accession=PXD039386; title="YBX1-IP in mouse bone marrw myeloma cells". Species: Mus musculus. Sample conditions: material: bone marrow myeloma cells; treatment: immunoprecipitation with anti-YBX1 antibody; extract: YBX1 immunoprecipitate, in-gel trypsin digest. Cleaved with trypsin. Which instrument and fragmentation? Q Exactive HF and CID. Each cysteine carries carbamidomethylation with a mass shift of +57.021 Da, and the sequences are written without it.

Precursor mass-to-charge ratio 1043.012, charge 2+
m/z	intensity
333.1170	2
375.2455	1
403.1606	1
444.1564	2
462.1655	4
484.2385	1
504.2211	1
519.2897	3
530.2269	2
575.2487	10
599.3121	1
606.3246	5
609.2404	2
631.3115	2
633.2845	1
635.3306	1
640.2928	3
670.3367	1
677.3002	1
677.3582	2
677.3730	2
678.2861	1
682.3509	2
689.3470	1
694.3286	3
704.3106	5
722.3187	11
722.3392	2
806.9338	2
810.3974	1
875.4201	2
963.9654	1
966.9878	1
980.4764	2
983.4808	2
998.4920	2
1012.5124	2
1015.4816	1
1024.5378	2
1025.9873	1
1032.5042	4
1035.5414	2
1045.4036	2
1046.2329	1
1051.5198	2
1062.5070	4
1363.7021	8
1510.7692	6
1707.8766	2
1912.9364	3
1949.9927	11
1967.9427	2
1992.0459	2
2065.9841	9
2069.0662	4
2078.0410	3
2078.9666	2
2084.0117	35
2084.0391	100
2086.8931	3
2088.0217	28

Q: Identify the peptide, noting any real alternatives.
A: ATCELFPNQSFLASGSSIR - 0.99

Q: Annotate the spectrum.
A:
b6: 722.3187
b5: 575.2487
y13: 1363.7021
y14: 1510.7692
b6-H2O: 704.3106
y6: 606.3246
b4: 462.1655
y17: 1912.9364
y5: 519.2897
a6: 694.3286
y10: 1024.5378
y13²⁺: 682.3509
y18-H2O²⁺: 998.4920
y7: 677.3582
b4-H2O: 444.1564
b3: 333.1170